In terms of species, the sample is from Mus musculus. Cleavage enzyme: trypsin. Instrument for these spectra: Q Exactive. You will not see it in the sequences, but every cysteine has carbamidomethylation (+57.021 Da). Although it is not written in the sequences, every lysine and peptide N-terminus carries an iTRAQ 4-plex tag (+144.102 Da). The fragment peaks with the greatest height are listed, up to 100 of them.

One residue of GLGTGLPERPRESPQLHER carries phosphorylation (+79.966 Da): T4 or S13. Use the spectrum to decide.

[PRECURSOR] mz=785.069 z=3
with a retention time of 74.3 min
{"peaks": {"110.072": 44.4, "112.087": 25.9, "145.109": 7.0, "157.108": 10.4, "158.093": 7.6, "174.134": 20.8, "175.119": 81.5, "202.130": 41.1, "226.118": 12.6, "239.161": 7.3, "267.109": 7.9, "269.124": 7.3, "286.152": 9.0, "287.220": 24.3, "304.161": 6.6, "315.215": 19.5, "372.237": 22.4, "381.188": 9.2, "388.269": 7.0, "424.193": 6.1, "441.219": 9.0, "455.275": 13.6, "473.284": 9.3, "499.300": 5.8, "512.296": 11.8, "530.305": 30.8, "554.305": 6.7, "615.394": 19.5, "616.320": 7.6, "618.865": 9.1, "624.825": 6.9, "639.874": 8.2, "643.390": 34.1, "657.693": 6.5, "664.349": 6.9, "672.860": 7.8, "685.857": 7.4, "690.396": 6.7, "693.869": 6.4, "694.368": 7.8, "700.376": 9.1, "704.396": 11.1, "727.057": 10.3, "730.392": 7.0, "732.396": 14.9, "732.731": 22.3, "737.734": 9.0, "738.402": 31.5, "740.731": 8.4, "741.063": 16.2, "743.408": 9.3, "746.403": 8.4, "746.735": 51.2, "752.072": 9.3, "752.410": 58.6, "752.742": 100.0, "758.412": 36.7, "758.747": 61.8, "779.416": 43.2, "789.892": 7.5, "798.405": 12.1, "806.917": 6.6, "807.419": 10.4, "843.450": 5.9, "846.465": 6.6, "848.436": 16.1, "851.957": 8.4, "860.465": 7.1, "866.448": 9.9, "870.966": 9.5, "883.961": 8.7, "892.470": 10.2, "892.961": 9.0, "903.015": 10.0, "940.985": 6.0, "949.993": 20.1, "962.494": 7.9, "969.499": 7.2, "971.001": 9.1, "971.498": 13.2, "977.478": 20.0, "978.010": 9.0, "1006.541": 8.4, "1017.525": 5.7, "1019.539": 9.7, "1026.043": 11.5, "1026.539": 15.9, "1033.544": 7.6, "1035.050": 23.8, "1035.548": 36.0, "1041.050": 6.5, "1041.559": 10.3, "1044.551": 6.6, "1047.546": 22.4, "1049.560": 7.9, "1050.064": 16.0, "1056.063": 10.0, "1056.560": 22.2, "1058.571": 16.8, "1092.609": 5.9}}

The peptide is GLGTGLPERPRES(ph)PQLHER, with the modification on S13. What is seen for b5 at 530.305, b6 at 643.390 and b12(2+) at 704.396 fits S13 and does not fit T4.

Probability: 99%
Peak identities: 110.072 -> imm H; 112.087 -> imm R-17; 145.109 -> tag ion; 157.108 -> y1-18; 158.093 -> y1-17; 174.134 -> a1; 175.119 -> y1; 202.130 -> b1; 286.152 -> y2-18; 287.220 -> a2; 304.161 -> y2; 315.215 -> b2; 372.237 -> b3; 424.193 -> y3-17; 441.219 -> y3; 455.275 -> b4-18; 473.284 -> b4; 512.296 -> b5-18; 530.305 -> b5; 554.305 -> y4; 615.394 -> a6; 639.874 -> b11(2+); 643.390 -> b6; 664.349 -> y5-18; 693.869 -> y11-98(2+); 694.368 -> y11-98(2+) M+1; 704.396 -> b12(2+); 752.410 -> p-98(3+); 752.742 -> p-98(3+) M+1; 779.416 -> y6; 806.917 -> y13-98(2+); 807.419 -> y13-98(2+) M+1; 848.436 -> y7-98; 971.001 -> y17-98(2+); 971.498 -> y17-98(2+) M+1; 977.478 -> y8-98; 1041.050 -> b18-98(2+); 1041.559 -> b18-98(2+) M+1